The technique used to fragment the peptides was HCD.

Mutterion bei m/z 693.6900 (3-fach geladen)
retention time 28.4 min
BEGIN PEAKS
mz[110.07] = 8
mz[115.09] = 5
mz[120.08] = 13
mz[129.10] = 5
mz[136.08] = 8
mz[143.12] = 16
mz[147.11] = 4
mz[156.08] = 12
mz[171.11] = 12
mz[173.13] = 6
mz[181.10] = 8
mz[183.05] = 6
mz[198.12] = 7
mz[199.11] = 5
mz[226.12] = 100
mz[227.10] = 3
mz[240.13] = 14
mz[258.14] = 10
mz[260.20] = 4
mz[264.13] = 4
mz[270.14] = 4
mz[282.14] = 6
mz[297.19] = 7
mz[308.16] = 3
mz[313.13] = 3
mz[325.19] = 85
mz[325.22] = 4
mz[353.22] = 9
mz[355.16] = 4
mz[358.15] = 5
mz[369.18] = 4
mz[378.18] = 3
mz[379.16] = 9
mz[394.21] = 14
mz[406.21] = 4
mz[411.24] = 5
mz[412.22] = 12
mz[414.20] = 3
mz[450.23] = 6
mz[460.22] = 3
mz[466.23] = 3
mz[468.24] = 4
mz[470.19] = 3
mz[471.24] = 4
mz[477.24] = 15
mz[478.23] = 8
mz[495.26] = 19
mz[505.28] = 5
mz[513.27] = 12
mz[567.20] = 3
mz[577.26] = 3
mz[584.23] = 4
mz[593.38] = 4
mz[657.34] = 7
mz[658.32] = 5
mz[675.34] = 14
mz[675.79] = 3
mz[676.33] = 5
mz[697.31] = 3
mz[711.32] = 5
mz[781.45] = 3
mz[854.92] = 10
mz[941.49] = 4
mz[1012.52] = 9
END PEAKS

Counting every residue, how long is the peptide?
The peptide has 19 residues.

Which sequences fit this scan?
AVSIPEQDNIAC(cam)TSPHVLK
ID confidence: high

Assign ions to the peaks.
110.07: imm(H), 129.10: y1-H2O, 143.12: a2, 147.11: y1, 171.11: b2, 240.13: b3-H2O, 258.14: b3, 260.20: y2, 297.19: y5^2+, 353.22: b4-H2O, 593.38: y5, 781.45: y7, 854.92: y15^2+, 941.49: y8, 1012.52: y9

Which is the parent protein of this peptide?
Immunoglobulin superfamily containing leucine-rich repeat protein (ISLR, O14498), residues 199 to 217.

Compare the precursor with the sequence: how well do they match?
A theoretical m/z of 693.6895 puts the error at +0.7 ppm.